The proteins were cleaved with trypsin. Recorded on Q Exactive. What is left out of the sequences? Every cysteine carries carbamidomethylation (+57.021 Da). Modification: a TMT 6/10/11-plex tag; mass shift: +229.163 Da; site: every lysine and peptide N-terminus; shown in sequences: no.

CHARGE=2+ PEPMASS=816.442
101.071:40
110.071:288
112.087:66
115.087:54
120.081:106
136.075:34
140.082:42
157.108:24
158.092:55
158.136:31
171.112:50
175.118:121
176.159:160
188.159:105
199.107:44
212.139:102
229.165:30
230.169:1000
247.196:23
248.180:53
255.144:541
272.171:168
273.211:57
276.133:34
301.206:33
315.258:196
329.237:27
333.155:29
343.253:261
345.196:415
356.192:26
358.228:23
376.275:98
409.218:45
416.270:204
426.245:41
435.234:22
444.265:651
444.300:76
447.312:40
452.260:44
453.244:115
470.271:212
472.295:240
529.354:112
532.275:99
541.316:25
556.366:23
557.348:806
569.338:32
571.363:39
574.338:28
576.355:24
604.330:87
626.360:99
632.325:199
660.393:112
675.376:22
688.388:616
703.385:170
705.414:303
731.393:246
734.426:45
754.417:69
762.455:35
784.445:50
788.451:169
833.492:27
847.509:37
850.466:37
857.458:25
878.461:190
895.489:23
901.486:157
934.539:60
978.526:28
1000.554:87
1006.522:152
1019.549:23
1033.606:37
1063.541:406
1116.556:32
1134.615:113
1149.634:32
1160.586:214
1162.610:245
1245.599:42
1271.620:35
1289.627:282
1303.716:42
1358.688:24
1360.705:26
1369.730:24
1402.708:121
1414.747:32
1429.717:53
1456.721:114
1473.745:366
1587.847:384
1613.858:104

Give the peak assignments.
175.118 [y1 +R], 272.171 [y2 +P], 470.271 [y4 +PT], 569.338 [y5 +V], 626.360 [y6 +G], 754.417 [y7 +Q], 901.486 [y8 +F], 1000.554 [y9 +V], 1160.586 [y10 +C], 1289.627 [y11 +E], 343.253 [b1 +L], 472.295 [b2 +E], 632.325 [b3 +C], 731.393 [b4 +V], 878.461 [b5 +F], 1006.522 [b6 +Q], 1063.541 [b7 +G], 1162.610 [b8 +V], 1360.705 [b10 +PT], 157.108 [y1-H2O], 158.092 [y1-NH3], 255.144 [y2-NH3], 356.192 [y3-NH3], 452.260 [y4-H2O], 453.244 [y4-NH3], 1271.620 [y11-H2O], 315.258 [a1], 444.300 [a2], 604.330 [a3], 850.466 [a5], 978.526 [a6], 1134.615 [a8], 333.155 [internal FQG], 101.071 [immonium Q], 112.087 [immonium R-NH3], 120.081 [immonium F], 230.169 [whole tag]

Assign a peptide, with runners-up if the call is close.
LECVFQGVPTPR
Probability: 99%
Competing matches: none close

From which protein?
Ig-like domain-containing protein (NEMVEDRAFT_v1g41698, A7SSL0), residues 185 to 196.

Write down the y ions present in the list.
y1, y2, y4, y5, y6, y7, y8, y9, y10 and y11.

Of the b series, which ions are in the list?
b1, b2, b3, b4, b5, b6, b7, b8 and b10.

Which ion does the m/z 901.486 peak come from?
Peak at m/z 901.486, assigned y8: the last 8 residues (FQGVPTPR), charge 1+.